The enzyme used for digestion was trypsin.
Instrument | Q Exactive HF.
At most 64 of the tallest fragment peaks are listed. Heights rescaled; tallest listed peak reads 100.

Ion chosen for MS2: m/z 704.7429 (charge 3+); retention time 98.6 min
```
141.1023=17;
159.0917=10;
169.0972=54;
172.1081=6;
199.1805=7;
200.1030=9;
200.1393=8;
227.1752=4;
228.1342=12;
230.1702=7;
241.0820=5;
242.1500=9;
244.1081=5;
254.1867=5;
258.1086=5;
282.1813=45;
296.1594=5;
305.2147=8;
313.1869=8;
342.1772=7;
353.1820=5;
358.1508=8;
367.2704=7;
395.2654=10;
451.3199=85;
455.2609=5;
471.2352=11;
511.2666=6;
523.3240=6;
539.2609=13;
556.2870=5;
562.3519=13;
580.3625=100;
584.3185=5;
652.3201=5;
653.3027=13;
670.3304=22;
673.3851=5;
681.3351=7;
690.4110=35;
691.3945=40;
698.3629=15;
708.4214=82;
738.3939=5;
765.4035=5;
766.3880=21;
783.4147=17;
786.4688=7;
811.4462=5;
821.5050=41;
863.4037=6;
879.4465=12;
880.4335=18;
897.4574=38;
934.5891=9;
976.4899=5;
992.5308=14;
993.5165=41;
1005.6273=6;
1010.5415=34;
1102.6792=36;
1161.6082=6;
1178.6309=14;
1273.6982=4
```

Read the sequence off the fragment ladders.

A neutral mass of 2111.207 Da follows from the precursor at m/z 704.7429 with charge 3+.

y series read C-terminus first; origin at water plus a proton (19.018):
y1 451.3199: +432.3021 = K(+304.21)
y2 580.3625: +129.0426 = E
y3 708.4214: +128.0589 = Q
y4 821.5050: +113.0836 = L/I
y5 934.5891: +113.0841 = L/I
y6 1005.6273: +71.0382 = A
y7 1102.6792: +97.0519 = P
Step from the last y ion to MH+: 1009.53 = residues not identified by this step

The b series is read from the N-terminus and starts from a proton (1.007):
b2 200.1030: +199.0957 = a gap, perhaps A + Q
b3 313.1869: +113.0839 = L/I
b5 556.2870: +243.1001 = a gap, perhaps D + Q, or E + N, or G + W
b6 670.3304: +114.0434 = N
b7 783.4147: +113.0843 = L/I
b8 897.4574: +114.0427 = N
b9 1010.5415: +113.0841 = L/I
b11 1178.6309: +168.0894 = a gap, perhaps A + P

The steps fix {199.0957}L{243.1001}NLNLPALLQEK[TMTpro], where a mass stands for residues that they leave open. L is written for L/I.

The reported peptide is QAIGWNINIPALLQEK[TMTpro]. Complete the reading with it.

199.0957: QA, 199.096 by calculation
243.1001: GW, 243.101 by calculation
Calculated mass 2111.206 Da; observed 2111.207 Da.

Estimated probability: 99%
Fragment assignments:
m/z 451.3199: y1
m/z 580.3625: y2
m/z 708.4214: y3
m/z 821.5050: y4
m/z 934.5891: y5
m/z 1005.6273: y6
m/z 1102.6792: y7
m/z 200.1030: b2
m/z 313.1869: b3
m/z 556.2870: b5
m/z 670.3304: b6
m/z 783.4147: b7
m/z 897.4574: b8
m/z 1010.5415: b9
m/z 1178.6309: b11
m/z 562.3519: y2-H2O
m/z 690.4110: y3-H2O
m/z 691.3945: y3-NH3
m/z 296.1594: b3-NH3
m/z 353.1820: b4-NH3
m/z 539.2609: b5-NH3
m/z 652.3201: b6-H2O
m/z 653.3027: b6-NH3
m/z 765.4035: b7-H2O
m/z 766.3880: b7-NH3
m/z 879.4465: b8-H2O
m/z 880.4335: b8-NH3
m/z 992.5308: b9-H2O
m/z 993.5165: b9-NH3
m/z 1161.6082: b11-NH3
m/z 1273.6982: b12-H2O
m/z 172.1081: a2
m/z 141.1023: internal-PA-CO
m/z 169.0972: internal-PA
m/z 199.1805: internal-LL-CO
m/z 200.1393: internal-NI-CO
m/z 227.1752: internal-LL
m/z 228.1342: internal-NI
m/z 242.1500: internal-LQ
m/z 244.1081: internal-GW
m/z 258.1086: internal-QE
m/z 282.1813: internal-IPA
m/z 342.1772: internal-NIN
m/z 358.1508: internal-GWN
m/z 395.2654: internal-IPAL
m/z 455.2609: internal-NINI
m/z 471.2352: internal-IGWN
m/z 523.3240: internal-PALLQ
m/z 159.0917: W immonium
m/z 305.2147: tag ion